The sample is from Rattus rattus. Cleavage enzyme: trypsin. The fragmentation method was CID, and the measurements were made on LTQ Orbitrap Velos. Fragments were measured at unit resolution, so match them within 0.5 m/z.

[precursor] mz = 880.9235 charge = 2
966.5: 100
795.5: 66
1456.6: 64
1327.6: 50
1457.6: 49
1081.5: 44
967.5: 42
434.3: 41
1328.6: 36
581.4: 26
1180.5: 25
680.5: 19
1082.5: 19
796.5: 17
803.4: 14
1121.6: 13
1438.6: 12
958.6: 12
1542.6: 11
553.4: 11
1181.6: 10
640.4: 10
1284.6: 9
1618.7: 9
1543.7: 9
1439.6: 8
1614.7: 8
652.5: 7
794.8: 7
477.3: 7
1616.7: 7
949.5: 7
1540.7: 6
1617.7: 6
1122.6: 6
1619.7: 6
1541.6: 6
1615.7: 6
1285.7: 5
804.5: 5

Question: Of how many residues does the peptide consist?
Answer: It has 11 residues.

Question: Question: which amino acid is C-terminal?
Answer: R, arginine.

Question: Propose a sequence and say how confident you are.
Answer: [+304.2054]-EFVDYYYSTNR, probability 99%

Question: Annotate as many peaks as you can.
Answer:
b1	434.3
y4	477.3
a2	553.4
b2	581.4
y5	640.4
a3	652.5
b3	680.5
b4	795.5
b4 M+1	796.5
y6	803.4
y6 M+1	804.5
y7-NH3	949.5
b5	958.6
y7	966.5
y7 M+1	967.5
y8	1081.5
y8 M+1	1082.5
b6	1121.6
b6 M+1	1122.6
y9	1180.5
y9 M+1	1181.6
b7	1284.6
b7 M+1	1285.7
y10	1327.6
y10 M+1	1328.6